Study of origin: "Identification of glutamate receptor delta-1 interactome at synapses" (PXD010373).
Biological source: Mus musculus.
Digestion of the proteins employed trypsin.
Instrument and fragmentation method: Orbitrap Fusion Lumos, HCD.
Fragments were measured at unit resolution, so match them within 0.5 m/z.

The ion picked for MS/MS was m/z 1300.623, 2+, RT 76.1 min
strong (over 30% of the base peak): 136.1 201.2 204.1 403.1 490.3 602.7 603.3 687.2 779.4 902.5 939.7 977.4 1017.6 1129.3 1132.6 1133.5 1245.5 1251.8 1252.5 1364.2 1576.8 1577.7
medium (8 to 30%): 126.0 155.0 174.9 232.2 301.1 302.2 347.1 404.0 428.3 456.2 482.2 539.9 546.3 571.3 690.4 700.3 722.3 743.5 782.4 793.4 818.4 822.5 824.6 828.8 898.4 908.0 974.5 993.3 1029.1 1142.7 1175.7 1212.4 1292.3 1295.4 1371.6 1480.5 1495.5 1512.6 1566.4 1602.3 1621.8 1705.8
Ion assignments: immonium Y 136.1, b2 201.2, y2 232.2, y4 403.1, y5 490.3, y6 603.3, b8-H2O 779.4, y17^2+ 902.5, y10 1017.6, y11 1132.6, y11 M+1 1133.5, y12 1245.5, y15 1576.8, y15 M+1 1577.7
Rank 1: TVYSSSTAVQSDEIDLSDVLSGNGR (probable, 90%)
Modified residues: none
Theoretical neutral mass: 2599.2249 Da
Intensity explained: 29%
Protein match: Dual E2 ubiquitin-conjugating enzyme/E3 ubiquitin-protein ligase BIRC6 (Birc6, O88738)
Organism: Mus musculus